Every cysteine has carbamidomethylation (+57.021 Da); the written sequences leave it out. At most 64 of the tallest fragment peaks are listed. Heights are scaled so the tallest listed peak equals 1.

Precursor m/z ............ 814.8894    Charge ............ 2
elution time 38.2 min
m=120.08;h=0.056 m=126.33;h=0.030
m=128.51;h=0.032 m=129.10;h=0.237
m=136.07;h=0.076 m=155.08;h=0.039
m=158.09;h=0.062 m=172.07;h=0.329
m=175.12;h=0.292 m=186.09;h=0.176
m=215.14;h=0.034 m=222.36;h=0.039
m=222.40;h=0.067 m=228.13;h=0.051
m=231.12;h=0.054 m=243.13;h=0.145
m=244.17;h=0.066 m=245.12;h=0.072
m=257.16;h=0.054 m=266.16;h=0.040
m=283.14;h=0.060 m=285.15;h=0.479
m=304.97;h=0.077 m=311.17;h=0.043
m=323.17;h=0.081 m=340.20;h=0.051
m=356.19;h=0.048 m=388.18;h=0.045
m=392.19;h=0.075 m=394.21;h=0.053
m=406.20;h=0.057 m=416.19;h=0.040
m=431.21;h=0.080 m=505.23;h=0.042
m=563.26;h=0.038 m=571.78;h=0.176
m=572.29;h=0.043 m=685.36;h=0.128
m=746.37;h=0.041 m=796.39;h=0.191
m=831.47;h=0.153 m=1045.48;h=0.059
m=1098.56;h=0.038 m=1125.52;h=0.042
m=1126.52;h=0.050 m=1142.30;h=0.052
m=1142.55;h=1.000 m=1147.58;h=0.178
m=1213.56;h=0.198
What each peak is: 175.12 -> y1, 505.23 -> y4, 746.37 -> y6, 1045.48 -> y9, 1142.55 -> y10, 571.78 -> y10++, 1213.56 -> y11, 172.07 -> b2, 285.15 -> b3, 416.19 -> b4, 158.09 -> y1-NH3, 1125.52 -> y10-NH3, 563.26 -> y10-NH3++, 257.16 -> a3, 155.08 -> int PG, 186.09 -> int GQ, 228.13 -> int NL, 283.14 -> int PGQ, 356.19 -> int QNL, 1126.52 -> y10-NH3 13C
Candidates:
1. GNLMAPGQNLQNSER 99%
Intensity explained: 59%; From protein: PAX-interacting protein 1 (Paxip1, Q6NZQ4); Residues: 305-319; Organism: Mus musculus; Observed mass: 1627.764 Da; Stretches of unproven order: G1-N2, G7-N9, L10-Q11, N12-E14

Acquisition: The sample was sourced from Mus musculus. Cleaved with trypsin. Which instrument and fragmentation? Q Exactive HF and HCD.